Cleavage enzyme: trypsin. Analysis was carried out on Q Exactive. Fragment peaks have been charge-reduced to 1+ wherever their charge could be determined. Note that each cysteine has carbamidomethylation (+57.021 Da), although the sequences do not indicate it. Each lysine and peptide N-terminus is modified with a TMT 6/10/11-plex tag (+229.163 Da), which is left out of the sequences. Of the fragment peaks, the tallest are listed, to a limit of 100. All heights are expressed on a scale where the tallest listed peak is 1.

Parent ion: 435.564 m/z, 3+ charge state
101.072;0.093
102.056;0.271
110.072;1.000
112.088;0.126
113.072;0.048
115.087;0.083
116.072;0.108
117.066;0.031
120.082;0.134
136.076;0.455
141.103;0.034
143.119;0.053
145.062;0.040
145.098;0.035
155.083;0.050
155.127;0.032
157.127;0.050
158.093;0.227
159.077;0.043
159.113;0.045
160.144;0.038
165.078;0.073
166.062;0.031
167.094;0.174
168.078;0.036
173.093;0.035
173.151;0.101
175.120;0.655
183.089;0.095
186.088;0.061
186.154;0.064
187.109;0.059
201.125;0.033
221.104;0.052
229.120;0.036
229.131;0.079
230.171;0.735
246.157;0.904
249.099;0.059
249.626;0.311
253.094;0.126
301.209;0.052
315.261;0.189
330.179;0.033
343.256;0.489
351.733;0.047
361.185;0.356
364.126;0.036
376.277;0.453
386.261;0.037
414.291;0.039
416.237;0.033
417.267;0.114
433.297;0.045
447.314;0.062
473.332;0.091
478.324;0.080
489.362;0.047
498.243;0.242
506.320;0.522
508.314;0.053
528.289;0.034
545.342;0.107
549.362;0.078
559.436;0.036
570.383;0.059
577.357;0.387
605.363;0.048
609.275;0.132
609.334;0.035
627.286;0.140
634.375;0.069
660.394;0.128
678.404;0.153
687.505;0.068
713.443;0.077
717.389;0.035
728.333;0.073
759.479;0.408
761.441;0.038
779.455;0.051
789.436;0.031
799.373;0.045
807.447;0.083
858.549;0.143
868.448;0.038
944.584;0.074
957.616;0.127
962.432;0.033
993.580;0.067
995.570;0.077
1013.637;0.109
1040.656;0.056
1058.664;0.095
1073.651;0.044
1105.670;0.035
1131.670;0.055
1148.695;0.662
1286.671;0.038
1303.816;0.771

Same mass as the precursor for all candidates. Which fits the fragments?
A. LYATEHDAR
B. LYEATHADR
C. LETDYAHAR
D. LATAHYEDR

Final answer: A, LYATEHDAR. In terms of matched b and y ions, the counts are 14 for A, 9 for B, 4 for C and 4 for D.

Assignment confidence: 99%
Fragment annotation: immonium E 102.056 | immonium H 110.072 | immonium R-NH3 112.088 | immonium Y 136.076 | int. AT-CO 145.098 | int. AT-H2O 155.083 | y1-NH3 158.093 | int. AT 173.093 | y1 175.120 | y2-NH3 229.131 | intact tag 230.171 | y2 246.157 | y4^2 249.626 | int. HD 253.094 | a1 315.261 | b1 343.256 | y3 361.185 | a2 478.324 | y4 498.243 | b2 506.320 | a3 549.362 | b3 577.357 | y5-H2O 609.275 | y5 627.286 | b4-H2O 660.394 | b4 678.404 | y6 728.333 | a5 779.455 | b5-H2O 789.436 | y7 799.373 | b5 807.447 | y8 962.432